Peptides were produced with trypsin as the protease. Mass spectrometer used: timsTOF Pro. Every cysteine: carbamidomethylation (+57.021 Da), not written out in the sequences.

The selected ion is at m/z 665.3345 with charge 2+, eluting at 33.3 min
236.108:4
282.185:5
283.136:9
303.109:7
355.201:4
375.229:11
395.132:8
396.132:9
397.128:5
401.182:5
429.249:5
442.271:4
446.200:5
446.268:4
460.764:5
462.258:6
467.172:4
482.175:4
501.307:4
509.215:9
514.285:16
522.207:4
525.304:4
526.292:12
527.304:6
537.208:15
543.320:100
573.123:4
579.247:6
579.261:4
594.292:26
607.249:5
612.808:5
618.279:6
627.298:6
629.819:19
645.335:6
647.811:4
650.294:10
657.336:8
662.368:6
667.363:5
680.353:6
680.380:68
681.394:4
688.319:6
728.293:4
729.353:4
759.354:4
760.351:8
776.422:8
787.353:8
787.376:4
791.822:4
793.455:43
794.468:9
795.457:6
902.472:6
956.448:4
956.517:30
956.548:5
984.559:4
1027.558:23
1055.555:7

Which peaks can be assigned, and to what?
375.23 = y3 +LSR, 446.27 = y4 +A, 543.32 = y5 +P, 680.38 = y6 +H, 793.46 = y7 +L, 956.52 = y8 +Y, 1027.56 = y9 +A, 514.29 = y9++, 594.29 = y10++ +C, 629.82 = y11++ +A, 303.11 = b3 +AAC, 537.21 = b5 +AY, 650.29 = b6 +L, 787.35 = b7 +H, 429.25 = y4-NH3, 525.30 = y5-H2O, 526.29 = y5-NH3, 662.37 = y6-H2O, 776.42 = y7-NH3, 509.22 = a5, 759.35 = a7, 395.13 = internal CAY

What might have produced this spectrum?
AACAYLHPALSR
Conf.: very high, 99%

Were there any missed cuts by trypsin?
Zero missed sites.

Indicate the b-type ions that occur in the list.
b3, b5, b6 and b7.

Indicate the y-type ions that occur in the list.
y3, y4, y5, y6, y7, y8, y9, y10 and y11.